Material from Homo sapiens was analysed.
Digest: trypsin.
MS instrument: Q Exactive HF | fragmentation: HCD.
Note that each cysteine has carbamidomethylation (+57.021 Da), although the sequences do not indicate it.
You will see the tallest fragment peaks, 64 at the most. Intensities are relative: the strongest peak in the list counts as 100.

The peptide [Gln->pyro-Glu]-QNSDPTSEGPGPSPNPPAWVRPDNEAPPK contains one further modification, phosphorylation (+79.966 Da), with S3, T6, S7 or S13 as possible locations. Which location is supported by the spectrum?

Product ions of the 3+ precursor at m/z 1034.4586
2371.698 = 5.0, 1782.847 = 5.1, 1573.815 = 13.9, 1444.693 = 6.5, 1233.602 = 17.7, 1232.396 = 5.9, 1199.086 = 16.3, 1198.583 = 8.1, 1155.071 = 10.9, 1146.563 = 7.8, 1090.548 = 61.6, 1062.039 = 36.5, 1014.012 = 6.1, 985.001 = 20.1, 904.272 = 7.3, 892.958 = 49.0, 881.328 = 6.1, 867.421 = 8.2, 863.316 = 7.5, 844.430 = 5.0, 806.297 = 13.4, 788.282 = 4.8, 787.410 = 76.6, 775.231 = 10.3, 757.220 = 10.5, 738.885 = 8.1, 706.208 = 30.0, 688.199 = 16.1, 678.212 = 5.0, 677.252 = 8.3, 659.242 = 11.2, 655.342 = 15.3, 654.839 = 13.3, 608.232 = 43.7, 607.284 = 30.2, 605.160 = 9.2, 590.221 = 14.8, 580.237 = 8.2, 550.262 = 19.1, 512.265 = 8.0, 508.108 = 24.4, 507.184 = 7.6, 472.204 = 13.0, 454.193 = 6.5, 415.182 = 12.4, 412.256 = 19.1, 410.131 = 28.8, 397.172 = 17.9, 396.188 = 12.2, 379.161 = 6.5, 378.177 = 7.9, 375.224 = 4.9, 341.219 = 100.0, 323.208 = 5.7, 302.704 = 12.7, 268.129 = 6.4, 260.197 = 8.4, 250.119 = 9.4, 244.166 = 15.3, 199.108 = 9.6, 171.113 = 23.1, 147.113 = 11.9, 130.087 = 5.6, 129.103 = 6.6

Site = S3; peptide = [Gln->pyro-Glu]-QNS[Phospho]DPTSEGPGPSPNPPAWVRPDNEAPPK. Looking at b4+ at 508.108 and b5+ at 605.160, the match is with S3, not with T6. It is S3, and not S7, that fits b4+ at 508.108, b5+ at 605.160 and b6+ at 706.208. ion(s): b6+ at 706.208, y20++ at 1062.039 and y21++ at 1090.548 | fits: S3 | does not fit: S13.

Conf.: very strong
Peaks accounted for: 129.10 is y1-H2O+; 130.09 is y1-NH3+; 147.11 is y1+; 171.11 is y3++; 199.11 is int. PT; 244.17 is y2+; 323.21 is y3-H2O+; 341.22 is y3+; 396.19 is int. PSPN; 410.13 is b4-H3PO4+; 412.26 is y4+; 415.18 is int. PTSE; 472.20 is int. PTSEG; 507.18 is b5-H3PO4+; 508.11 is b4+; 512.27 is y9++; 550.26 is int. PGPSPN; 605.16 is b5+; 608.23 is b6-H3PO4+; 654.84 is y11++; 655.34 is y6+; 678.21 is a6+; 688.20 is b6-H2O+; 706.21 is b6+; 738.89 is y13++; 775.23 is b7-H2O+; 787.41 is y14++; 844.43 is y15++; 867.42 is y8+; 881.33 is b9-H3PO4+; 892.96 is y16++; 904.27 is b8-H2O+; 985.00 is y18++; 1062.04 is y20++; 1090.55 is y21++; 1146.56 is y22-NH3++; 1155.07 is y22++; 1198.58 is y23++; 1199.09 is y23++ 13C; 1573.82 is y14+